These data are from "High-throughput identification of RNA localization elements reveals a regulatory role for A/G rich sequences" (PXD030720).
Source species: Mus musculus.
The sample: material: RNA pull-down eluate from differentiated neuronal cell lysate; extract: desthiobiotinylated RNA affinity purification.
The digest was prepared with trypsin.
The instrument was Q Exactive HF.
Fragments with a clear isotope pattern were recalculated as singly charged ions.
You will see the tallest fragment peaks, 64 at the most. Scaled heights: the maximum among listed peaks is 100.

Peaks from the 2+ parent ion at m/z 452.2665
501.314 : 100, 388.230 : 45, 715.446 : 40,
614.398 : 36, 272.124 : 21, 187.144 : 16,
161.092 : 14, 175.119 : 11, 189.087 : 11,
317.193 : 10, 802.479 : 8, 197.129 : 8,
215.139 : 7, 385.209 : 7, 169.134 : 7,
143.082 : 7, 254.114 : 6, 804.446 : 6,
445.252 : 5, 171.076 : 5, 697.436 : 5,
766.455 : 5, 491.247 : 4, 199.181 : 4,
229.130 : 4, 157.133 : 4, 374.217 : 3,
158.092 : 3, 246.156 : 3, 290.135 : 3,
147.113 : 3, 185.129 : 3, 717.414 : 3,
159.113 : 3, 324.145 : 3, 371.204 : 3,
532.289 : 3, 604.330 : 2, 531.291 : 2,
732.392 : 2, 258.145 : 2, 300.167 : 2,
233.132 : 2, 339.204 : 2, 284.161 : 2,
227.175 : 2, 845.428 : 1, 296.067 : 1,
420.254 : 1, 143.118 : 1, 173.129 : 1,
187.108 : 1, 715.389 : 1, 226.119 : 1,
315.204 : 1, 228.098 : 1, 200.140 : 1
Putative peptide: TSTILAAAR - 0.99
Error: -0.1 ppm
Bonds covered: 8 of 8
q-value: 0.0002
Order not shown by the fragments: none
Ion assignments: 143.082 [internal AA], 157.133 [internal LA-CO], 158.092 [y1-NH3], 161.092 [a2], 171.076 [b2-H2O], 175.119 [y1], 185.129 [internal LA], 187.144 [internal TI-CO], 189.087 [b2], 197.129 [internal TI-H2O], 199.181 [internal IL-CO], 215.139 [internal TI], 227.175 [internal IL], 229.130 [y2-NH3], 246.156 [y2], 272.124 [b3-H2O], 290.135 [b3], 300.167 [y3-NH3], 317.193 [y3], 371.204 [y4-NH3], 385.209 [b4-H2O], 388.230 [y4], 501.314 [y5], 614.398 [y6], 697.436 [y7-H2O], 715.446 [y7], 802.479 [y8]